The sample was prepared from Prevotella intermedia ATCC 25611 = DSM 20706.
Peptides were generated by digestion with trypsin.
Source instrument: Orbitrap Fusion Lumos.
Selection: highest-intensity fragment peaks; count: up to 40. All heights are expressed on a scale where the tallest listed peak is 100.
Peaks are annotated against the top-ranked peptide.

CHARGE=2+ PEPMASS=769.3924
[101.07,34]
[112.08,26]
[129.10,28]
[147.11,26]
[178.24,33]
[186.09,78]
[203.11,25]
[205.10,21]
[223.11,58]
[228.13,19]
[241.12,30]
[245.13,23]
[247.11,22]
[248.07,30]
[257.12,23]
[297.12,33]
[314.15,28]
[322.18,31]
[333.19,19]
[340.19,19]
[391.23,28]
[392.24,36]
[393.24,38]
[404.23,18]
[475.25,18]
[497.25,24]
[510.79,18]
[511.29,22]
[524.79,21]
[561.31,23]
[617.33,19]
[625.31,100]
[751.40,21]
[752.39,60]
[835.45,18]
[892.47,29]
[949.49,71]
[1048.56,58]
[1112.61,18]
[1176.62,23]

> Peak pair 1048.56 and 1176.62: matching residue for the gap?
That is a gap of 128.06, so it matches glutamine (Q) (residue mass 128.06).

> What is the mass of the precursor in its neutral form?
It comes to 1536.770 Da, via (m/z − 1.00728) × 2.

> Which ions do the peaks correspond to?
625.31	b5
949.49	b9
1048.56	b10
101.07	imm(Q)
892.47	b8
314.15	internal QGQ
497.25	b4
1176.62	b11
561.31	b5-CH4SO
257.12	internal GQA
247.11	b2
524.79	b10^2
617.33	b12^2
228.13	internal LGG
835.45	b7
475.25	b9^2

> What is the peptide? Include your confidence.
{"VM[+15.9949]IHQPLGGVQGQAS": "98%"}

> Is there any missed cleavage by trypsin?
Zero.

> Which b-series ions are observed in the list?
b2, b4, b5, b7, b8, b9, b10, b11 and b12.

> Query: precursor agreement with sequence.
Theory gives m/z 769.3932; the error is then -1.0 ppm.